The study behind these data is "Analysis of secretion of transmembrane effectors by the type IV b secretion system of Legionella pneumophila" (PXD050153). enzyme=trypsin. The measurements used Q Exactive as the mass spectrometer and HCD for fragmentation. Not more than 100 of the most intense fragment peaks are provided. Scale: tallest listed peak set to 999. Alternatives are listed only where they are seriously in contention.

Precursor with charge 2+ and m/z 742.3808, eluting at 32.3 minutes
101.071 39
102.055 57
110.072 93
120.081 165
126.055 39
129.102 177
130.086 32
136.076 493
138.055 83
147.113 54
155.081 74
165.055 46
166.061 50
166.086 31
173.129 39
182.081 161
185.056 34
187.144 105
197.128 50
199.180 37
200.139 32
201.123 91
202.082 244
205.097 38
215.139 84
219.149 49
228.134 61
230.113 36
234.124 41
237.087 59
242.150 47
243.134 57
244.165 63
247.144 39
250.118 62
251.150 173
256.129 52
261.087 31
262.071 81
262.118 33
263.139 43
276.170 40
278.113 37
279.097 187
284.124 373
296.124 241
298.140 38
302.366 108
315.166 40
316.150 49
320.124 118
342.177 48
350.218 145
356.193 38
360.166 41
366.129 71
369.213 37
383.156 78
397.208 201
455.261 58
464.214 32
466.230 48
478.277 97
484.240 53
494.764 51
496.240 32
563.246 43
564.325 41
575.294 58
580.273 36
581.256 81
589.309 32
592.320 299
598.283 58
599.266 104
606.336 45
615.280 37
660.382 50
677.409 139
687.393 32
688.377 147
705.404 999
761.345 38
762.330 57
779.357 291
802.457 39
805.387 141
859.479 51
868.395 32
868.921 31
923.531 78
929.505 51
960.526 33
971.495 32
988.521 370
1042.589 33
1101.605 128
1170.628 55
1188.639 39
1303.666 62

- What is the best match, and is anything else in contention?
  IHVQNLPGELSNY
Probability correct: 99%

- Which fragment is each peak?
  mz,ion
101.07,immonium Q
102.06,immonium E
110.07,immonium H
136.08,immonium Y
155.08,internal-PG
173.13,internal-LS-CO
182.08,y1
200.14,internal-VQ-CO
201.12,internal-LS
202.08,internal-SN
215.14,internal-EL-CO
228.13,internal-VQ
243.13,internal-EL
251.15,b2
278.11,y2-H2O
279.10,y2-NH3
284.12,internal-PGE
296.12,y2
315.17,internal-LSN
342.18,internal-VQN
350.22,b3
356.19,internal-QNL
366.13,y3-NH3
383.16,y3
397.21,internal-LPGE
455.26,internal-VQNL
478.28,b4
484.24,internal-PGELS
494.76,b9++
496.24,y4
564.33,a5
575.29,b5-NH3
592.32,b5
598.28,internal-PGELSN
677.41,a6
687.39,b6-H2O
688.38,b6-NH3
705.40,b6
761.35,y7-H2O
762.33,y7-NH3
779.36,y7
802.46,b7
859.48,b8
960.53,a9
971.50,b9-NH3
988.52,b9
1101.61,b10
1170.63,b11-H2O
1188.64,b11

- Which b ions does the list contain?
  b2, b3, b4, b5, b6, b7, b8, b9, b10 and b11.